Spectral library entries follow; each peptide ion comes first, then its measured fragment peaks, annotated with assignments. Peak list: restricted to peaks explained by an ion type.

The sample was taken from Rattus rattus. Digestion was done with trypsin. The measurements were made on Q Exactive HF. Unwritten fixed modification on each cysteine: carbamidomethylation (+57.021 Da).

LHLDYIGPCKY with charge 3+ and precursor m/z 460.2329
110.072 932 immonium H
133.043 452 immonium C(cam)
136.076 859 immonium Y
182.081 128 y1
223.155 219 a2
251.150 999 b2
284.133 255 y4 2+
310.176 277 y2
312.644 94 y5 2+
315.111 473 int(GPC)
364.235 268 b3
366.176 301 int(HLD)
470.206 149 y3
479.261 627 b4
529.239 166 int(HLDY)
567.257 142 y4
614.329 344 a5
624.280 223 y5
642.324 299 b5
How sure: confident

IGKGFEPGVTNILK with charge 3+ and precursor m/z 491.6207
102.055 113 immonium E
120.081 627 immonium F
129.102 999 y1-H2O
130.086 236 y1-NH3
141.102 136 b3-H2O 2+
143.118 63 a2
147.113 284 y1
254.151 77 int(PGV)
260.197 231 y2
297.156 138 int(VTN-H2O)
299.212 64 b3
315.167 91 int(VTN)
329.181 252 int(TNI)
334.138 60 int(GFE)
373.280 101 y3
390.210 79 int(GKGF)
421.262 158 y8 2+
469.241 181 int(PGVTN)
487.324 72 y4
582.323 116 int(PGVTNI)
588.372 334 y5
632.339 147 b6
744.457 217 y7
786.410 93 b8
841.502 124 y8
How sure: confident

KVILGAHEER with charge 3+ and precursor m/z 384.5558
84.081 999 immonium K-NH3
86.097 548 immonium L/I
110.072 246 immonium H
171.112 35 int(LG)
175.119 135 y1
210.162 35 b2-H2O
285.635 152 y4 2+
304.162 77 y2
349.663 92 y6 2+
406.204 87 y7 2+
433.205 88 y3
570.263 73 y4
698.319 214 y6
811.404 185 y7
How sure: confident

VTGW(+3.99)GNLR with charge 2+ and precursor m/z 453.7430
72.081 999 immonium V
74.061 171 immonium T
86.097 287 immonium L/I
87.056 23 immonium N
112.087 27 immonium R-NH3
131.081 34 int(TG-CO)
141.066 15 int(TG-H2O)
158.092 44 y1-NH3
159.076 43 int(TG)
172.072 19 int(GN)
173.128 383 a2
175.119 161 y1
183.113 40 b2-H2O
201.123 160 b2
240.134 27 b3-H2O
248.103 18 int(GW(+3.99))
271.176 30 y2-NH3
288.203 21 y2
385.217 24 y3-NH3
402.244 23 y3
459.266 145 y4
632.314 61 y5-NH3
649.341 57 y5
706.362 282 y6
807.409 120 y7
How sure: fairly confident